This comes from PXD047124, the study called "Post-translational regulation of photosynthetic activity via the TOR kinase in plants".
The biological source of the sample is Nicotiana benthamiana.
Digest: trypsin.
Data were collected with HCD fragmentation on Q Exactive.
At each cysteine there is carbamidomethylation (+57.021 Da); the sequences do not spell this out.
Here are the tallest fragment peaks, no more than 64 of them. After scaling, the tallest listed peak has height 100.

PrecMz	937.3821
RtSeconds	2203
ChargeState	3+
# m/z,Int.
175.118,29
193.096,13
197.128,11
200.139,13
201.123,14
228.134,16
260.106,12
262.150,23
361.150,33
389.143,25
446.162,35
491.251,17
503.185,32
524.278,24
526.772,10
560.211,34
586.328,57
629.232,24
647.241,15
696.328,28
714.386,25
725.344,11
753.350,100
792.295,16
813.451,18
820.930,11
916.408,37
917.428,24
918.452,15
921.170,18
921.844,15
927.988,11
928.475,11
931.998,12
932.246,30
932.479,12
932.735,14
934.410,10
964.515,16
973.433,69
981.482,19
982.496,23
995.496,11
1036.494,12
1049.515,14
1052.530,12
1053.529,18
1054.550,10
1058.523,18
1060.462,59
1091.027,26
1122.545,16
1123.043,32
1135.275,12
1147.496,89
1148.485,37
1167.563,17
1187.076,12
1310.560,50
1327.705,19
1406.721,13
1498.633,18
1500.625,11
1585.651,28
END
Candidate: [Gln->pyro-Glu]-QGGYGGGSYGGSDVSGMYSSGYGGDYVSR
Match confidence: 0.99
Modifications: cyclisation to pyroglutamate on the N-terminus | Formula: C119H164N32O46S | Monoisotopic mass: 2809.1198 Da | Backbone bonds with an ion: 17 of 28 | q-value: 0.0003 | Order taken from the database: Q1-Y4, Y9-V14, G16-M17, G24-D25, Y26-V27
Peak annotations:
mz,ion
753.350,y7
1147.496,y11
973.433,y9
1060.462,y10
1310.560,y12
916.408,y8
446.162,b5
560.211,b7
361.150,a4
503.185,b6
175.118,y1
1585.651,y15
696.328,y6
389.143,b4
524.278,y4
629.232,b8-H2O
262.150,y2
1498.633,y14
792.295,b9-H2O
647.241,b8